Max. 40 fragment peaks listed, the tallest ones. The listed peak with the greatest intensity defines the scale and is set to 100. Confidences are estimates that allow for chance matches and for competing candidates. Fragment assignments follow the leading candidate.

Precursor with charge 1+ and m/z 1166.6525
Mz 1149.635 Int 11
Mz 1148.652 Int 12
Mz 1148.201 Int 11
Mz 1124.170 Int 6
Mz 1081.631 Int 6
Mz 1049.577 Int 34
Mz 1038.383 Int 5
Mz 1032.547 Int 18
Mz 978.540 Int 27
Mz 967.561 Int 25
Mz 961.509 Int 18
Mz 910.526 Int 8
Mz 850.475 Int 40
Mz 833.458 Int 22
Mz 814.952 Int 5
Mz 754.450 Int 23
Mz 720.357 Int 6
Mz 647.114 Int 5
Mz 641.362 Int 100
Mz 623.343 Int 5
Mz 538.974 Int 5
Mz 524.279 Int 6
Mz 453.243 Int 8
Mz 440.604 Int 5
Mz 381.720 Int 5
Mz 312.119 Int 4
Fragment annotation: 641.36 is y6, 754.45 is y7, 910.53 is y9, 967.56 is y10, 623.34 is b7, 850.48 is b9, 978.54 is b10, 1049.58 is b11, 720.36 is b8-NH3, 833.46 is b9-NH3, 961.51 is b10-NH3, 1032.55 is b11-NH3, 1148.65 is p-H2O, 1149.64 is p-NH3, 453.24 is PNIQ internal
Sequence: AQGGVLPNIQAV [firm, 99%]
Mods: none
Monoisotopic mass: 1165.6455 Da
Error: -0.3 ppm
Explained intensity: 85%
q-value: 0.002
Observed mass: 1165.645 Da

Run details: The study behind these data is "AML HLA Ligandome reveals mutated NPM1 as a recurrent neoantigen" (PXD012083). The sample comes from Homo sapiens. Experimental condition: material: peripheral blood mononuclear cells; clinical group: acute myeloid leukemia; extract: HLA-bound peptides (immunoprecipitation). The samples were not digested with a protease. MS/MS fragmentation: CID.